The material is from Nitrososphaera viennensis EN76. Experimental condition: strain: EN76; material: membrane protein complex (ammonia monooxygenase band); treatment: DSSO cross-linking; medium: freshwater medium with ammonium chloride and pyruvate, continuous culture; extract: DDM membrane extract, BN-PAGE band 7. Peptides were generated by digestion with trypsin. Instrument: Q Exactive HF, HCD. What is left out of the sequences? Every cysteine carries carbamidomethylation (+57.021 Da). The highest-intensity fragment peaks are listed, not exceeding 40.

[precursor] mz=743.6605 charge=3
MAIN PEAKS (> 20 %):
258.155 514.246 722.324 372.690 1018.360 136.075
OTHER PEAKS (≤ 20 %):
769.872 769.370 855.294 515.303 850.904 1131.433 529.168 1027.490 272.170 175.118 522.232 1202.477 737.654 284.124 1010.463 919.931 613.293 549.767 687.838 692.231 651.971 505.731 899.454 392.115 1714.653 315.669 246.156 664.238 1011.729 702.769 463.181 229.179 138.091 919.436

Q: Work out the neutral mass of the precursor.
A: A neutral mass of 2227.960 Da follows from (m/z − 1.00728) × 3.

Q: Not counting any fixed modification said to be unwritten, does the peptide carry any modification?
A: Yes, the peptide bears oxidation on M1 and deamidation on N15.

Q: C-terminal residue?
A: R = arginine.

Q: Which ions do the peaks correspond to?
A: 258.155: y4 2+; 514.246: y10 2+; 722.324: parent-CH4SO 3+; 372.690: y7 2+; 1018.360: b7; 136.075: immonium Y; 769.872: y14 2+ 13C; 769.370: y14 2+; 855.294: b6; 515.303: y4; 850.904: y15 2+; 1131.433: b8; 529.168: b4; 1027.490: y10; 272.170: y2; 175.118: y1; 1202.477: b9; 737.654: parent-H2O 3+; 284.124: internal PAD; 1010.463: y10-NH3; 919.931: y16 2+ 13C; 613.293: y16 3+; 549.767: y11 2+; 687.838: y13 2+; 692.231: b5; 505.731: y10-NH3 2+; 392.115: b3; 1714.653: b15; 315.669: y5 2+; 664.238: a5; 919.436: y16 2+

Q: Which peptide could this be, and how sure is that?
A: M(+15.99)EDHYYYLAPADGGN(+0.98)SRPR 0.99